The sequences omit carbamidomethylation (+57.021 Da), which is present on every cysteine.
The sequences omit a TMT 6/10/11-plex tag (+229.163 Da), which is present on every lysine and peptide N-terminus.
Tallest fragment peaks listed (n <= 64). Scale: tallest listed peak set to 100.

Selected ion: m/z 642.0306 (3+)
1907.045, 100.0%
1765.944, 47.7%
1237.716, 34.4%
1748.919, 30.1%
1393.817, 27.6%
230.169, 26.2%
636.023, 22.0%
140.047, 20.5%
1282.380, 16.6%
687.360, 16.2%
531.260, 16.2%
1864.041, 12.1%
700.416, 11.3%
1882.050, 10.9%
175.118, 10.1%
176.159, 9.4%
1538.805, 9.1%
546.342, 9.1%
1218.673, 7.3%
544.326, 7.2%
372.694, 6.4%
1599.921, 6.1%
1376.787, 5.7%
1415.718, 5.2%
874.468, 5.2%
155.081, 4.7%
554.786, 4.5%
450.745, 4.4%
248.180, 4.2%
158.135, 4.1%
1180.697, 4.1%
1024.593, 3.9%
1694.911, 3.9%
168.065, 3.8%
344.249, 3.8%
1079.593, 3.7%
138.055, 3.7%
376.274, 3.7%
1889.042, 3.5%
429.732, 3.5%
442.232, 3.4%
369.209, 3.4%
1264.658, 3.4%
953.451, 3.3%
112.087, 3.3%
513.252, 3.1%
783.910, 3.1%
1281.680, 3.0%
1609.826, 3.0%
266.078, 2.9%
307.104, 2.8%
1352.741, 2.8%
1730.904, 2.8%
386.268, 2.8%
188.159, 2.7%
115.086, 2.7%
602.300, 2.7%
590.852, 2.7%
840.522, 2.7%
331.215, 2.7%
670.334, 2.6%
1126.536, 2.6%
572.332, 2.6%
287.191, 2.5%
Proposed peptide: RGEDGRPGAVGPP(ox)GK (confidence 0.75)
Precursor neutral mass: 1923.070 Da
Identified fragments: 376.274 = y1, 546.342 = y3, 700.416 = y5, 1024.593 = y9, 1180.697 = y10, 590.852 = y10++, 1237.716 = y11, 1352.741 = y12, 1538.805 = y14, 386.268 = b1, 572.332 = b3, 687.360 = b4, 372.694 = b5++, 450.745 = b6++, 1281.680 = b11, 670.334 = b4-NH3, 442.232 = b6-NH3++, 554.786 = b9-NH3++, 1264.658 = b11-NH3, 636.023 = prec-H2O+++, 112.087 = imm. R-NH3, 230.169 = intact tag

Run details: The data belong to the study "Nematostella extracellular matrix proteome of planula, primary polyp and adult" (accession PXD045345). The biological source of the sample is Nematostella vectensis. The sample: material: decellularized mesoglea (extracellular matrix). The digest was prepared with trypsin. Mass spectrometer: Q Exactive.